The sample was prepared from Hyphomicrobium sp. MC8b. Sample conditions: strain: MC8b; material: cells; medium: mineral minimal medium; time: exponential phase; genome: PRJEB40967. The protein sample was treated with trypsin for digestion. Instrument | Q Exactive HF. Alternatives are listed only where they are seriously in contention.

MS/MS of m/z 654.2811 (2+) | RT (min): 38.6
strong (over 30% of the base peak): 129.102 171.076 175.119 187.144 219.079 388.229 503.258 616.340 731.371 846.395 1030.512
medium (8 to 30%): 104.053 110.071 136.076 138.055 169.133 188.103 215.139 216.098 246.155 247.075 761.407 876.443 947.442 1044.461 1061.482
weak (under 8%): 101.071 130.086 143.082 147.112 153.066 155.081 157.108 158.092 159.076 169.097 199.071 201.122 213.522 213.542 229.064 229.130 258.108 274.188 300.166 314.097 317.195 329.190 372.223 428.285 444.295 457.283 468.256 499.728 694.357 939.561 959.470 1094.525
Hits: {"DMNTDDLDAAAR": "tentative, 50%", "DMNTDDIDAAAR": "tentative, 50%"}
The I/L forms fit the peaks equally well.
Annotation, assuming the first: 104.053 is immonium M, 143.082 is internal AA, 157.108 is y1-H2O, 158.092 is y1-NH3, 175.119 is y1, 188.103 is internal NT-CO, 216.098 is internal NT, 219.079 is a2, 229.064 is b2-H2O, 229.130 is y2-NH3, 246.155 is y2, 247.075 is b2, 258.108 is internal DAA, 300.166 is y3-NH3, 317.195 is y3, 388.229 is y4, 503.258 is y5, 616.340 is y6, 731.371 is y7, 846.395 is y8, 947.442 is y9, 1044.461 is y10-NH3, 1061.482 is y10